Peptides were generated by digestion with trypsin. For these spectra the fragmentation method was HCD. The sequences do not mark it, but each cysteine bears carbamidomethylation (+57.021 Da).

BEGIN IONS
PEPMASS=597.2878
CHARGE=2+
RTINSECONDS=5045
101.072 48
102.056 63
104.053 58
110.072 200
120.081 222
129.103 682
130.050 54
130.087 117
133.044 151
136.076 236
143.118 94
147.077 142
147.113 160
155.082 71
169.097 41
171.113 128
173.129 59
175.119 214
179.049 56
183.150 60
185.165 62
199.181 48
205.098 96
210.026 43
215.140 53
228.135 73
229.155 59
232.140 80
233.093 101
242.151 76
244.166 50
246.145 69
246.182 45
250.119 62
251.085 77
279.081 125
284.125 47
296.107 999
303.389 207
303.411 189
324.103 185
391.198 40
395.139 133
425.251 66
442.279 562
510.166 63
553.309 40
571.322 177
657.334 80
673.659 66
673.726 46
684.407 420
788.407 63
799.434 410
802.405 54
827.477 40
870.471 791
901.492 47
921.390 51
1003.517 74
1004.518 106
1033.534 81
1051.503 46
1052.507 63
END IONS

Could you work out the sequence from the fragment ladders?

Precursor at m/z 597.2878 and 2+, hence neutral mass 1192.561 Da.

y series from the C-terminal end, starting value H2O + H+ (19.018):
y1 175.119: +156.101 = R
y2 232.140: +57.021 = G
y4 442.279: +210.139 = a gap that could be L/I + P
y5 571.322: +129.043 = E
y6 684.407: +113.085 = L/I
y7 799.434: +115.027 = D
y8 870.471: +71.037 = A
y9 1033.534: +163.063 = Y
How far from the last y ion to MH+? 160.03 = C(+57.02)

Take a proton (1.007) as the start and read the b series from the N-terminus:
b2 324.103: +323.096 = a gap that could be C(+57.02) + Y
b3 395.139: +71.036 = A
b4 510.166: +115.027 = D

Together the steps give CYADLE<210.139>GR, with each open stretch written as its mass. L is written for L/I.

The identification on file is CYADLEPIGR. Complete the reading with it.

210.139 Da is PI, whose residues add up to 210.137.
Peptide mass: 1192.555 Da (calculated).

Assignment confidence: 0.99
What each peak is: 296.107: a2, 870.471: y8, 442.279: y4, 684.407: y6, 799.434: y7, 136.076: Y immonium, 175.119: y1, 324.103: b2, 571.322: y5, 133.044: a1, 395.139: b3, 171.113: int IG, 143.118: int IG-CO, 1033.534: y9, 232.140: y2, 425.251: y4-NH3, 102.056: E immonium, 510.166: b4, 553.309: y5-H2O